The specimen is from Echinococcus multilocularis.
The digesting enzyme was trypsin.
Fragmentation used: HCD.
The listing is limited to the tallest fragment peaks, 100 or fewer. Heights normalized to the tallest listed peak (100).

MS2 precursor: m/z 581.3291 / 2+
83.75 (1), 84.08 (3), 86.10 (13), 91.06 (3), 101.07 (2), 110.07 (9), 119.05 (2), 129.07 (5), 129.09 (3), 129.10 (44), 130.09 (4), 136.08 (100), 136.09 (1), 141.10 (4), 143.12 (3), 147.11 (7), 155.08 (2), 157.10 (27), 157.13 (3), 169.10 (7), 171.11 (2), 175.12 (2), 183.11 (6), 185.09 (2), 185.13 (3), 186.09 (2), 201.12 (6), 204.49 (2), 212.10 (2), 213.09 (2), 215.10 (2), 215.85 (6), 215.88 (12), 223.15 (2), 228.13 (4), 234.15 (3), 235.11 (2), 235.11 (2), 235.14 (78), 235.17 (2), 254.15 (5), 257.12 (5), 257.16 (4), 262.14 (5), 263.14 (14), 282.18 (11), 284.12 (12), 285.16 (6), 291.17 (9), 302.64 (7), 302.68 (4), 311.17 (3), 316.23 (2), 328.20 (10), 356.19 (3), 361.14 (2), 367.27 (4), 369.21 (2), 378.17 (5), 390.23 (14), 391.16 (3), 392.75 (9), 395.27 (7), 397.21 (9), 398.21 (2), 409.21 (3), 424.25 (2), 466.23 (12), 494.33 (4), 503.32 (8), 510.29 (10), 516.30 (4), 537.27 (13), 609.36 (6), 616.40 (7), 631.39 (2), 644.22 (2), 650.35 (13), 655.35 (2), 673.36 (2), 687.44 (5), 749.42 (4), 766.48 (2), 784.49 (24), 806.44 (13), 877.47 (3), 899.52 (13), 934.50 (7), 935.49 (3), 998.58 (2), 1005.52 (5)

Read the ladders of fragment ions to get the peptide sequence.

Since the precursor at m/z 581.3291 has charge 2+, its neutral mass is 1160.644 Da.

y ions read from the C-terminal end; the starting point is water plus a proton (19.018):
y1 147.11: +128.09 = K
y2 234.15: +87.04 = S
y3 291.17: +57.02 = G
y4 390.23: +99.06 = V
y5 503.32: +113.09 = L/I
y6 616.40: +113.08 = L/I
y7 687.44: +71.04 = A
y8 784.49: +97.05 = P
y9 899.52: +115.03 = D
y10 998.58: +99.06 = V
Subtracting the last y ion from MH+: 163.07 = Y

b ions, from the N-terminus, starting at a proton (1.007):
b2 263.14: +262.13 = perhaps V + Y (order unknown)
b3 378.17: +115.03 = D

The spectrum is assigned to YVDPALLVGSK, calculated mass 1160.644 Da. The masses do not tell L from I, so that choice is not read from the ladders.

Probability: 99%
Peak assignments:
* 84.08 = imm(K-NH3)
* 86.10 = imm(L/I)
* 129.10 = y1-H2O
* 130.09 = y1-NH3
* 136.08 = imm(Y)
* 141.10 = int PA-CO
* 147.11 = y1
* 157.10 = int VG
* 157.13 = int AL-CO
* 169.10 = int PA
* 185.09 = int DP-CO
* 185.13 = int AL
* 213.09 = int DP
* 215.10 = int VD
* 234.15 = y2
* 235.14 = a2
* 263.14 = b2
* 282.18 = int PAL
* 284.12 = int DPA
* 291.17 = y3
* 378.17 = b3
* 390.23 = y4
* 392.75 = y8++
* 395.27 = int PALL
* 397.21 = int DPAL
* 494.33 = int PALLV
* 503.32 = y5
* 616.40 = y6
* 687.44 = y7
* 766.48 = y8-H2O
* 784.49 = y8
* 899.52 = y9
* 998.58 = y10